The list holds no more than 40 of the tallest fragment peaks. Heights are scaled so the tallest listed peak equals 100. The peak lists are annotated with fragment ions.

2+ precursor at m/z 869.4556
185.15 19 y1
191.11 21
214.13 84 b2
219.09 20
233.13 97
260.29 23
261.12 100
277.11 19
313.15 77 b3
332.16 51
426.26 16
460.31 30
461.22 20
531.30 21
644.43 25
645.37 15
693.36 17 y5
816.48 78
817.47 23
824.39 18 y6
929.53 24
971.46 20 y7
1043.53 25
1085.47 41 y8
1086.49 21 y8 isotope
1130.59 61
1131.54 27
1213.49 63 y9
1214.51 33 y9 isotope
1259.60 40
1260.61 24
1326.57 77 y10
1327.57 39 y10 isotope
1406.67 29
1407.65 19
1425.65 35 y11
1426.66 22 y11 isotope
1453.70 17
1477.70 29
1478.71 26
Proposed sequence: VNVVLQNFMYTMLR[Label:13C(6)15N(4)]
How sure: 99%
Monoisotopic mass: 1736.8981 Da | Intensity explained: 39% | From protein: Protein SDA1 homolog (SDAD1, Q9NVU7) | Position in protein: 157-170 | Neutral mass: 1736.897 Da | Order not fixed by the main ion series: V1-N2, Y10-L13

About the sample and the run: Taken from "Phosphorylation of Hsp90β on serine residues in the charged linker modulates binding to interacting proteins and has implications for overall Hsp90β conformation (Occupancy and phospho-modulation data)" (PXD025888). The sample is from Homo sapiens. MS used: Orbitrap Fusion. Fragment masses are of low resolution, good to about 0.5 m/z.